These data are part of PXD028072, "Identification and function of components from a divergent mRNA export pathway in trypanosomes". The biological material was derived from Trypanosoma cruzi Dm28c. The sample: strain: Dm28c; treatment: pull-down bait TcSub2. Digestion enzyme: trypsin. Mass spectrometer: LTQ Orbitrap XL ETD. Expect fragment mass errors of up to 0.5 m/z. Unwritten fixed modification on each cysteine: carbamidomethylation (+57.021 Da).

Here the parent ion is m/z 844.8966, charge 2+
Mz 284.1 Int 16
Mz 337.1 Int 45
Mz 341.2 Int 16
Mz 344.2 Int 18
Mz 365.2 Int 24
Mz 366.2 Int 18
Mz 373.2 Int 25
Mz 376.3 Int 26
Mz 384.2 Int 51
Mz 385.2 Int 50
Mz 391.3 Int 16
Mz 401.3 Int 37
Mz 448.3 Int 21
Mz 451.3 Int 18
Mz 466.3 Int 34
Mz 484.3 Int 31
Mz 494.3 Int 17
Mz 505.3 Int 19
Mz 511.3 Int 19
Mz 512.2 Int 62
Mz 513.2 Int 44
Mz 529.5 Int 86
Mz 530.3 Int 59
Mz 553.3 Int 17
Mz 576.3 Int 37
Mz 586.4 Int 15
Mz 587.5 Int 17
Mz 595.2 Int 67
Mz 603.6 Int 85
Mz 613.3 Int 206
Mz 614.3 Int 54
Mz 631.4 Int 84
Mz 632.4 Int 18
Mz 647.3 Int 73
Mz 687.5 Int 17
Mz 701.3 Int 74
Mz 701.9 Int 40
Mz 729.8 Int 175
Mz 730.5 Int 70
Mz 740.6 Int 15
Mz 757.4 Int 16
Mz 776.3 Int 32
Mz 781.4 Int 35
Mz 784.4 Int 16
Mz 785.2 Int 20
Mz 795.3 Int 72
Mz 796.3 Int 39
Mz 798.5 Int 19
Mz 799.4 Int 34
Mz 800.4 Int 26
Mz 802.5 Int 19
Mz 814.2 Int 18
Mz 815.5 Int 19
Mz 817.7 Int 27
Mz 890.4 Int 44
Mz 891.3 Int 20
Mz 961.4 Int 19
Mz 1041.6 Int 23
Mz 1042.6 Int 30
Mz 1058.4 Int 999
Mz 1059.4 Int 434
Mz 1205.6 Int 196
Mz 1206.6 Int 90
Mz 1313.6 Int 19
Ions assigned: 376.3 (y(3)); 385.2 (b(4)); 466.3 (b(5)-H2O); 484.3 (b(5)); 505.3 (y(4)); 576.3 (y(5)); 603.6 (y(11)^2); 613.3 (b(6)-H2O); 631.4 (b(6)); 632.4 (b(6) 13C); 647.3 (y(6)); 729.8 (y(14)^2); 776.3 (y(7)); 781.4 (b(8)-H2O); 799.4 (b(8)); 890.4 (y(8)); 891.3 (y(8) 13C); 1041.6 (y(10)-NH3); 1042.6 (b(10)); 1058.4 (y(10)); 1059.4 (y(10) 13C); 1205.6 (y(11)); 1206.6 (y(11) 13C)
Peptide call: TEGPVFPANEAAESNR, 99%
Modified residues: none
Chemical formula: C71H109N21O27
Precursor mass error: -0.9 ppm
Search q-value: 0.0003
Protein match: RNA helicase (TCDM_00573, V5BSE1)